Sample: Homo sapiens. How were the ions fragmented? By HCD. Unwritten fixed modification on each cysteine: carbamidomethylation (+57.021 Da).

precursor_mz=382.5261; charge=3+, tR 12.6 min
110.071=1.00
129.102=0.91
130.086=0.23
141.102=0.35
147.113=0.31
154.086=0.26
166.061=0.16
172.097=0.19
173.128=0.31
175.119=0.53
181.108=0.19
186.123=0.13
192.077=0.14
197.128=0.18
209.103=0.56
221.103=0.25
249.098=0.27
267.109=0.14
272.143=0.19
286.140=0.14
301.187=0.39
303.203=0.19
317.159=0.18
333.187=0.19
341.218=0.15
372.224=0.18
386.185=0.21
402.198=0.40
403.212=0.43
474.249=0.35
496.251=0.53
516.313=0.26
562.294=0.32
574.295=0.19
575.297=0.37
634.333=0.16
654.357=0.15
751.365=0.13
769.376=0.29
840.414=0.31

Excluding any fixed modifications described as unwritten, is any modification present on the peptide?
None.

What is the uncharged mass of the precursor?
1144.556 Da, found by subtracting 1.00728 from the m/z and multiplying the difference by 3.

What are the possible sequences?
PAHAGHTAPMR
Conf.: 99%
Not ruled out: -

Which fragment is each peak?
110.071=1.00 immonium H
129.102=0.91 none
130.086=0.23 none
141.102=0.35 a(2)
147.113=0.31 none
154.086=0.26 none
166.061=0.16 none
172.097=0.19 none
173.128=0.31 none
175.119=0.53 y(1)
181.108=0.19 none
186.123=0.13 none
192.077=0.14 none
197.128=0.18 none
209.103=0.56 none
221.103=0.25 none
249.098=0.27 none
267.109=0.14 none
272.143=0.19 none
286.140=0.14 b(6)++
301.187=0.39 none
303.203=0.19 none
317.159=0.18 none
333.187=0.19 none
341.218=0.15 none
372.224=0.18 none
386.185=0.21 y(3)-NH3
402.198=0.40 none
403.212=0.43 y(3)
474.249=0.35 y(4)
496.251=0.53 none
516.313=0.26 none
562.294=0.32 none
574.295=0.19 none
575.297=0.37 y(5)
634.333=0.16 none
654.357=0.15 none
751.365=0.13 y(7)-H2O
769.376=0.29 y(7)
840.414=0.31 b(9)